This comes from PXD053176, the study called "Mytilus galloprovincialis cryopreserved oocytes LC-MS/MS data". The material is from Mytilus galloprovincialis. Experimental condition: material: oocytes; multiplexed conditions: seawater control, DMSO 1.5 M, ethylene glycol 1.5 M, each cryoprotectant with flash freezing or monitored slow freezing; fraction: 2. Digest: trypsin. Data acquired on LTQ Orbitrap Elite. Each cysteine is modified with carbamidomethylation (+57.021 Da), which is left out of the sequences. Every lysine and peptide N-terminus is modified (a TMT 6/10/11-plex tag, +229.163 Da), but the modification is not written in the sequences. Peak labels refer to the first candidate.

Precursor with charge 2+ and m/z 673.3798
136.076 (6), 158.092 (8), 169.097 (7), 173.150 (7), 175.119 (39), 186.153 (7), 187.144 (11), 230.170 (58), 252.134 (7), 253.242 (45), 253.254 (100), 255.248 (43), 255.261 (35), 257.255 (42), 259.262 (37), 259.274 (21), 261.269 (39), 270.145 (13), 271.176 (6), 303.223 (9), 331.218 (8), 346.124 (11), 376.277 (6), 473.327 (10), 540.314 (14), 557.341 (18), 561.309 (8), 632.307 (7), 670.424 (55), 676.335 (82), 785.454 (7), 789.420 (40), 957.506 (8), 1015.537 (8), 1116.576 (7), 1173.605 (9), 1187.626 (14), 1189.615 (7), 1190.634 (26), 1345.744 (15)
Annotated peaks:
175.119,y1 +R
557.341,y5
670.424,y6 +L
785.454,y7 +D
1015.537,y9 +TE
331.218,b1 +T
561.309,b3 +TE
676.335,b4 +D
789.420,b5 +L
957.506,b7 +PA
158.092,y1-NH3
271.176,y2-NH3
540.314,y5-NH3
303.223,a1
1345.744,precursor
252.134,int. PAT-H2O
270.145,int. PAT
346.124,int. TED
230.170,cleaved tag
Rank 1: TTEDLPATIR
Match confidence: very high
Mods: only the fixed ones
Precursor mass error: -0.1 ppm
Explained intensity: 46%
Cleavages seen: 6 of 9
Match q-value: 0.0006
Protein match: Poly [ADP-ribose] polymerase (MGAL_10B032600, A0A8B6CYA7)
Position in protein: 32-41
Measured neutral mass: 1344.745 Da